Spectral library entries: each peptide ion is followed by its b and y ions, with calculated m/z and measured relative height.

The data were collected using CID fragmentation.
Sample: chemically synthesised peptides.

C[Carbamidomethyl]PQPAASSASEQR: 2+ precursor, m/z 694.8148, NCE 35
* 258.091; 50 (b2)
* 303.178; 60 (y2)
* 386.149; 320 (b3)
* 432.220; 30 (y3)
* 502.244; 50 (y10²⁺)
* 519.252; 90 (y4)
* 554.239; 50 (b5)
* 566.273; 60 (y11²⁺)
* 590.289; 80 (y5)
* 614.799; 50 (y12²⁺)
* 625.276; 90 (b6)
* 677.321; 190 (y6)
* 712.308; 10 (b7)
* 764.353; 320 (y7)
* 835.390; 160 (y8)
* 870.377; 10 (b9)
* 906.428; 70 (y9)
* 1003.480; 999 (y10)
* 1086.452; 40 (b11)
* 1131.539; 90 (y11)

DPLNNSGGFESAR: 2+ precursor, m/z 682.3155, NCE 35
* 213.087; 32 (b2)
* 246.156; 81 (y2)
* 326.171; 306 (b3)
* 333.188; 290 (y3)
* 440.214; 306 (b4)
* 462.231; 290 (y4)
* 519.734; 32 (y10²⁺)
* 554.257; 306 (b5)
* 576.276; 226 (y11²⁺)
* 609.299; 161 (y5)
* 624.802; 387 (y12²⁺)
* 641.289; 338 (b6)
* 666.321; 290 (y6)
* 698.310; 48 (b7)
* 723.342; 806 (y7)
* 755.332; 48 (b8)
* 810.374; 774 (y8)
* 902.400; 97 (b9)
* 924.417; 886 (y9)
* 1031.443; 129 (b10)
* 1038.460; 999 (y10)
* 1118.475; 64 (b11)
* 1151.544; 97 (y11)
* 1189.512; 48 (b12)

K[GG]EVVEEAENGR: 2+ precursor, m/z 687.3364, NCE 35
* 232.140; 30 (y2)
* 346.183; 190 (y3)
* 372.188; 290 (b2)
* 402.678; 10 (y7²⁺)
* 414.709; 30 (b6²⁺)
* 471.256; 629 (b3)
* 475.226; 190 (y4)
* 501.746; 30 (y9²⁺)
* 514.748; 10 (b8²⁺)
* 546.263; 360 (y5)
* 566.267; 10 (y10²⁺)
* 570.325; 450 (b4)
* 571.770; 120 (b9²⁺)
* 600.281; 90 (b10²⁺)
* 675.306; 340 (y6)
* 699.367; 150 (b5)
* 804.348; 889 (y7)
* 828.410; 220 (b6)
* 899.447; 100 (b7)
* 903.417; 999 (y8)
* 1002.485; 939 (y9)
* 1028.490; 130 (b8)
* 1131.528; 70 (y10)
* 1142.532; 40 (b9)
* 1199.554; 20 (b10)

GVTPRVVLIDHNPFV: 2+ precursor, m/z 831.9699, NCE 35
* 265.155; 40 (y2)
* 362.207; 110 (y3)
* 468.305; 20 (b9²⁺)
* 476.250; 70 (y4)
* 511.299; 20 (b5)
* 525.819; 30 (b10²⁺)
* 527.290; 20 (y9²⁺)
* 576.824; 10 (y10²⁺)
* 594.348; 150 (b11²⁺)
* 613.309; 120 (y5)
* 651.370; 999 (b12²⁺)
* 654.875; 30 (y11²⁺)
* 699.896; 70 (b13²⁺)
* 703.401; 80 (y12²⁺)
* 709.436; 120 (b7)
* 728.336; 160 (y6)
* 753.925; 70 (y13²⁺)
* 773.430; 539 (b14²⁺)
* 803.459; 280 (y14²⁺)
* 822.520; 380 (b8)
* 841.420; 20 (y7)
* 935.604; 290 (b9)
* 954.504; 50 (y8)
* 1050.631; 280 (b10)
* 1152.641; 20 (y10)
* 1187.690; 170 (b11)
* 1301.732; 300 (b12)
* 1405.795; 20 (y12)

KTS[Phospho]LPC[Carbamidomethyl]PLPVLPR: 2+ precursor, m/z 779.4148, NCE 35
* 230.150; 20 (b2)
* 272.172; 80 (y2)
* 347.734; 20 (y6²⁺)
* 384.162; 30 (b6²⁺)
* 385.256; 110 (y3)
* 396.261; 20 (y7²⁺)
* 397.148; 10 (b3)
* 476.276; 20 (y8²⁺)
* 484.324; 20 (y4)
* 489.230; 10 (b8²⁺)
* 510.232; 50 (b4)
* 524.802; 120 (y9²⁺)
* 581.377; 569 (y5)
* 587.291; 20 (b10²⁺)
* 607.285; 60 (b5)
* 643.833; 839 (b11²⁺)
* 664.843; 20 (y11²⁺)
* 692.359; 90 (b12²⁺)
* 694.461; 80 (y6)
* 715.367; 80 (y12²⁺)
* 767.316; 60 (b6)
* 791.514; 190 (y7)
* 864.369; 10 (b7)
* 951.544; 50 (y8)
* 977.453; 130 (b8)
* 1048.597; 999 (y9)
* 1074.505; 20 (b9)
* 1161.681; 160 (y10)
* 1173.574; 90 (b10)
* 1286.658; 80 (b11)
* 1328.680; 50 (y11)
* 1429.727; 10 (y12)

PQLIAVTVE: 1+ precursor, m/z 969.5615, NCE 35
* 452.287; 166 (b4)
* 518.282; 42 (y5)
* 523.324; 291 (b5)
* 622.392; 999 (b6)
* 723.440; 666 (b7)
* 822.508; 874 (b8)

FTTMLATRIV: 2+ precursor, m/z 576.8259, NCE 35
* 231.170; 70 (y2)
* 249.123; 10 (b2)
* 387.271; 60 (y3)
* 452.768; 240 (y8²⁺)
* 461.744; 999 (b8²⁺)
* 481.212; 20 (b4)
* 488.319; 100 (y4)
* 518.286; 829 (b9²⁺)
* 559.356; 270 (y5)
* 594.296; 30 (b5)
* 665.333; 40 (b6)
* 672.440; 80 (y6)
* 766.380; 20 (b7)
* 803.481; 30 (y7)
* 904.528; 60 (y8)
* 922.482; 370 (b8)
* 1035.566; 80 (b9)